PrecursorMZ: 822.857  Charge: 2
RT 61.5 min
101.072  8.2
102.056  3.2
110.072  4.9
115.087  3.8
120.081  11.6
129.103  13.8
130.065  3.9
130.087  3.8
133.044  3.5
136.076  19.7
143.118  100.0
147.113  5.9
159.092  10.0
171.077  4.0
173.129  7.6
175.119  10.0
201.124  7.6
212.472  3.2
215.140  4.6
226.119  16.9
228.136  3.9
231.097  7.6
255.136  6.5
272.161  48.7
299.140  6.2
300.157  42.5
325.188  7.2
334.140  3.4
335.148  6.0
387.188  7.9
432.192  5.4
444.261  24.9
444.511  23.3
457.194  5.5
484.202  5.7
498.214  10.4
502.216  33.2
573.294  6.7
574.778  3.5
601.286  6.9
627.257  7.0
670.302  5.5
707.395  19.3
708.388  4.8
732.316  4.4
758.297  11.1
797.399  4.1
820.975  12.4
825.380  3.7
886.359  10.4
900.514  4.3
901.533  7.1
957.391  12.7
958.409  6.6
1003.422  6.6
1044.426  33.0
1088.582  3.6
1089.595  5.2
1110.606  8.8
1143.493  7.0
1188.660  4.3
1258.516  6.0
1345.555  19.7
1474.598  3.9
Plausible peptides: {"[Carbamidomethyl]-LESDVSAQMEYC[Carbamidomethyl]R": "favoured, 80%"}
Peak annotations:
y1: 175.12
y2: 335.15
y3: 498.21
y4: 627.26
y5: 758.30
y6: 886.36
y7: 957.39
y8: 1044.43
y9: 1143.49
y10: 1258.52
y11: 1345.56
y12: 1474.60
b2: 300.16
b3: 387.19
b4: 502.22
b5: 601.29
b4-H2O: 484.20
b6-H2O: 670.30
a1: 143.12
a2: 272.16
Q immonium: 101.07
E immonium: 102.06
C(cam) immonium: 133.04
Y immonium: 136.08

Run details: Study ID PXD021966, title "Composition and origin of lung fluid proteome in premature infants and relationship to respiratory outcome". Material from Homo sapiens was analysed. Conditions of this sample: material: blood plasma; clinical group: intubated premature infant with lung injury. Digestion: trypsin. Fragmentation by HCD; spectra measured on Q Exactive.